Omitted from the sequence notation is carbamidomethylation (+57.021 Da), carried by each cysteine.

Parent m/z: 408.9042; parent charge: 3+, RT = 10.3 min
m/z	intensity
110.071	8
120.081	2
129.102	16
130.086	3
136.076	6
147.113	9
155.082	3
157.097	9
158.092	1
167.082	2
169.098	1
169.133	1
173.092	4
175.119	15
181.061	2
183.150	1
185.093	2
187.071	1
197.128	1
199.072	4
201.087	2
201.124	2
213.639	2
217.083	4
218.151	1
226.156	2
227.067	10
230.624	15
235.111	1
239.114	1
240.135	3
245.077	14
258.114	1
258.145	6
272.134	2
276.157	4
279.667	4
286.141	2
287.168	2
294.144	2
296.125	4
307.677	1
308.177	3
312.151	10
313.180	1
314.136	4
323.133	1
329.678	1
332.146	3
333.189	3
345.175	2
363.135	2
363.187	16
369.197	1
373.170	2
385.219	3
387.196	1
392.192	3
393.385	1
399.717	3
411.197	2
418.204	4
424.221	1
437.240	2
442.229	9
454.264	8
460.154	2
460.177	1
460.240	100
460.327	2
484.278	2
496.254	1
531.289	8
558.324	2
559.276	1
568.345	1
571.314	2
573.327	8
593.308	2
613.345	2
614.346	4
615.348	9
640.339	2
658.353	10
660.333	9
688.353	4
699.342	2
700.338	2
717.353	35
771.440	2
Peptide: KEPVISSVHTK
Estimated probability: 90%
Mods: none
Monoisotopic mass: 1223.6874 Da
Cleavages seen: 7 of 10
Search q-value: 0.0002
Protein's organism: Mus musculus
Precursor neutral mass: 1223.691 Da
Residues the ladder does not order: K1-E2, P3-V4, H9-T10
Peak identities: H immonium (110.071), y(1)-H2O (129.102), y(1)-NH3 (130.086), y(1) (147.113), b(3)-H2O^2 (169.098), b(2)-H2O (240.135), b(2) (258.145), y(6)^2 (329.678), y(3) (385.219), b(4)-NH3 (437.240), b(4) (454.264), y(4) (484.278), b(10)-NH3^2 (531.289), y(5) (571.314), y(6)-H2O (640.339), y(6) (658.353), y(7) (771.440)
Likely interfering peptide: EDIPSEK, charge 2, m/z 409.20; its peaks: b(2) (245.077), y(2) (276.157), y(3) (363.187), y(4) (460.240), y(5) (573.327), y(6) (688.353)

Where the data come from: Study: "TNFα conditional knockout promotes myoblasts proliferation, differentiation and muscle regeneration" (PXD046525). Sample origin: Mus musculus. Recorded for this sample: material: primary myoblasts; genotype: floxed control (Tnf flox); time: 2 days differentiation; extract: cytoplasmic protein fraction. Digestion was done with trypsin. Tandem mass spectra were obtained on Orbitrap Exploris 480 by means of HCD fragmentation.